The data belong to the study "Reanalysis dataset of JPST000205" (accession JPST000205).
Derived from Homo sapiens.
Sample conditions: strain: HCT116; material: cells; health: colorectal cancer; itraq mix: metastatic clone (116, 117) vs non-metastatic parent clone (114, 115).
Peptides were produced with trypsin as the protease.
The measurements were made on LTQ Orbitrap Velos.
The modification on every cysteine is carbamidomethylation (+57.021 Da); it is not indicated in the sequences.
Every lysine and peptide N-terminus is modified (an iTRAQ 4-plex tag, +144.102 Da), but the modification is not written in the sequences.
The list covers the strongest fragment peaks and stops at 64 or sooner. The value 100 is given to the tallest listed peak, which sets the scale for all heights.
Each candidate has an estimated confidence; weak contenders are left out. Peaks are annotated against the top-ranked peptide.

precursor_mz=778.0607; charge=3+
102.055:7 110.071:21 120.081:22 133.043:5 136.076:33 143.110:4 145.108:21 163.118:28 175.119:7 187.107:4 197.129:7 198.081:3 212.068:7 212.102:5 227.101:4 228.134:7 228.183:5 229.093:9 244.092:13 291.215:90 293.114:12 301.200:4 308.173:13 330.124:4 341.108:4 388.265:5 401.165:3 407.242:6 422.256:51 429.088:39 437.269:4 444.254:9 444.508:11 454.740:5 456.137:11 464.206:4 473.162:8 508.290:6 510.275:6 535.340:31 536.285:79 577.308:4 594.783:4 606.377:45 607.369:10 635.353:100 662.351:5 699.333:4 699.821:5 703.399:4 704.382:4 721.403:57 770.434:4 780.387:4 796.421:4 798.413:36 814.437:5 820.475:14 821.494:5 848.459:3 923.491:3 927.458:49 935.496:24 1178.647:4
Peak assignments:
291.215	y1 +K
422.256	y2 +M
535.340	y3 +L
606.377	y4 +A
721.403	y5 +D
820.475	y6 +V
935.496	y7 +D
308.173	b1 +Y
407.242	b2 +V
536.285	b3 +E
635.353	b4 +V
798.413	b5 +Y
927.458	b6 +E
703.399	y5-H2O
704.382	y5-NH3
508.290	a3
228.134	IN internal
229.093	NN internal
244.092	NE internal
293.114	YE internal
401.165	DVDA internal
473.162	NNED internal
102.055	Imm-E
136.076	Imm-Y
145.108	intact tag
Rank 1: YVEVYEINNEDVDALMK, probability 99%
Modified residues: only the fixed ones
Monoisotopic mass: 2331.1548 Da
Precursor error: +2.3 ppm
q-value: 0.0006
Residues whose order the peaks leave open: I7-E10